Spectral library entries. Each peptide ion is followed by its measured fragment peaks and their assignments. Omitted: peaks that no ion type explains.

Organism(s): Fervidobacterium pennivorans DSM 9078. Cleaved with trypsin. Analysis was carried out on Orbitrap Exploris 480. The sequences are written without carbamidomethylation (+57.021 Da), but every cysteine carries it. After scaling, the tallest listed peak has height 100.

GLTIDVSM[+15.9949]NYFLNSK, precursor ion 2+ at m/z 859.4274
(120.0808 70) imm F
(129.1019 42) y1-H2O
(136.0760 43) imm Y
(143.1179 58) a2
(171.1125 55) b2
(234.1451 31) y2
(254.1502 93) b3-H2O
(272.1601 100) b3
(330.1673 47) internal-TID
(348.1892 45) y3
(461.2705 35) y4
(608.3428 41) y5
(1119.5128 62) y9
(1218.5919 31) y10
(1269.6124 50) y11-CH4SO
(1333.6237 38) y11
Confidence in the match: secure, 99%

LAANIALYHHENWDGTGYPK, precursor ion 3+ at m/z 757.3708
(129.1022 90) y1-H2O
(136.0755 38) imm Y
(147.1128 41) y1
(157.1333 77) a2
(185.1283 94) b2
(186.0876 23) internal-AN
(226.1551 22) y2-H2O
(244.1654 100) y2
(257.1240 18) internal-AAN
(370.2072 28) b4
(622.3203 22) y6
(720.8183 22) y12 2+
(802.3484 16) y13 2+
(894.4122 48) y15 2+
(1043.4955 23) y18 2+
(1166.5065 26) y10
(1303.5647 30) y11
Confidence in the match: secure, 99%

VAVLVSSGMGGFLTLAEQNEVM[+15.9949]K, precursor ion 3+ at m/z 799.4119
(120.0807 54) imm F
(129.1022 33) y1-H2O
(143.1174 15) a2
(147.1126 19) y1
(171.1126 47) b2
(270.1808 58) b3
(294.1473 18) y2
(383.2643 39) b4
(393.2161 13) y3
(646.3256 100) y11 2+
(764.3625 17) y6
(829.4012 13) y7-CH4SO
(893.4027 26) y7
(900.4426 24) y8-CH4SO
(964.4395 41) y8
(1077.5264 20) y9
(1114.5687 14) y10-CH4SO
(1178.5685 23) y10
Confidence in the match: secure, 99%

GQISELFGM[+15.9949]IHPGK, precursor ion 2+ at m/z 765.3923
(120.0809 8) imm F
(129.1021 27) y1-H2O
(147.1127 10) y1
(169.0605 22) b2-NH3
(186.0871 100) b2
(201.1229 7) internal-IS
(204.1339 8) y2
(217.0814 7) internal-SE
(299.1712 14) b3
(301.1868 38) y3
(312.1549 7) internal-ISE-H2O
(330.1661 10) internal-ISE
(420.2358 6) y4-H2O
(438.2462 11) y4
(455.2081 5) internal-GM[+15.9949]IH
(497.2354 5) b5-H2O
(691.3898 8) y7-CH4SO
(755.3858 21) y7
(838.4556 15) y8-CH4SO
(902.4541 26) y8
(951.5432 10) y9-CH4SO
(1015.5377 15) y9
(1080.5818 5) y10-CH4SO
(1144.5824 8) y10
(1167.6118 21) y11-CH4SO
(1231.6121 23) y11
(1280.7002 6) y12-CH4SO
Confidence in the match: secure, 99%

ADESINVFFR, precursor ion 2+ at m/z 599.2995
(120.0808 100) imm F
(159.0763 17) a2
(175.1188 34) y1
(187.0703 30) b2
(469.2533 20) y3
(682.3680 44) y5
(795.4518 23) y6
(882.4821 35) y7
(1011.5275 13) y8
Confidence in the match: secure, 99%